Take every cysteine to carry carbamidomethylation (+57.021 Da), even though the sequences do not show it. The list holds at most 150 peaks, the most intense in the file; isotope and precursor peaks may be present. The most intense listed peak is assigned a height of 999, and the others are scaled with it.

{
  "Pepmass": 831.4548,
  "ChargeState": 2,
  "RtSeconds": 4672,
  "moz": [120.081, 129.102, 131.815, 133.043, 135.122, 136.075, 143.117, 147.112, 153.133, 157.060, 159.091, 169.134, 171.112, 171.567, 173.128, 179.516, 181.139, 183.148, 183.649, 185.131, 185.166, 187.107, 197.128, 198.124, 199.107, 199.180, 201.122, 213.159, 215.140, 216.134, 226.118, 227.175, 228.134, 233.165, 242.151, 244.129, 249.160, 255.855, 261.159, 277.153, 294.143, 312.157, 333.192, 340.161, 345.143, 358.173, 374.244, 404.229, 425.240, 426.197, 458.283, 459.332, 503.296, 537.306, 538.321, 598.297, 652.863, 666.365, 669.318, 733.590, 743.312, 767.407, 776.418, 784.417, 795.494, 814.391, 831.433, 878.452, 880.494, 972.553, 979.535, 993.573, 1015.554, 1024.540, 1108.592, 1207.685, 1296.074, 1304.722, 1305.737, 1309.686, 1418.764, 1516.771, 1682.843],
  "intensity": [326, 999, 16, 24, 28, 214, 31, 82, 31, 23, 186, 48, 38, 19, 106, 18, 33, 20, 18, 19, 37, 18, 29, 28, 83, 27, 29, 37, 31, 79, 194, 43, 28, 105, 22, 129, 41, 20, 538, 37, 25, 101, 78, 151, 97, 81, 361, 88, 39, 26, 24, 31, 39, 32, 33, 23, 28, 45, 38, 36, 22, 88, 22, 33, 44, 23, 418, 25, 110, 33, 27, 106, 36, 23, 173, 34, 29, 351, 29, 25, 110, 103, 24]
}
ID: [Carbamyl]-VTNPVDILTYVAWK, probability 0.99
Molecular formula: C78H120N18O22
Monoisotopic mass: 1660.8825 Da
Error: +7.6 ppm
Explained intensity: 51%
Source protein: L-lactate dehydrogenase A-like 6A (LDHAL6A, Q6ZMR3)
Protein's organism: Homo sapiens
Order not fixed by the main ion series: V1-T2, P4-V5
What each peak is: y1-H2O at 129.102, imm. Y at 136.075, y1 at 147.112, imm. W at 159.091, a2 at 216.134, b2-H2O at 226.118, b2 at 244.129, PVD internal at 312.157, y2 at 333.192, b3-H2O at 340.161, b3 at 358.173, y3 at 404.229, PVDI internal at 425.240, NPVD internal at 426.197, y4 at 503.296, PVDIL internal at 538.321, y11 2+ at 652.863, y5 at 666.365, b6 at 669.318, y6 at 767.407, b8-NH3 at 878.452, y7 at 880.494, y8 at 993.573, y9 at 1108.592, y11 at 1304.722, y11 isotope at 1305.737, y12 at 1418.764

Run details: Taxonomy: Homo sapiens. The technique used to fragment the peptides was HCD.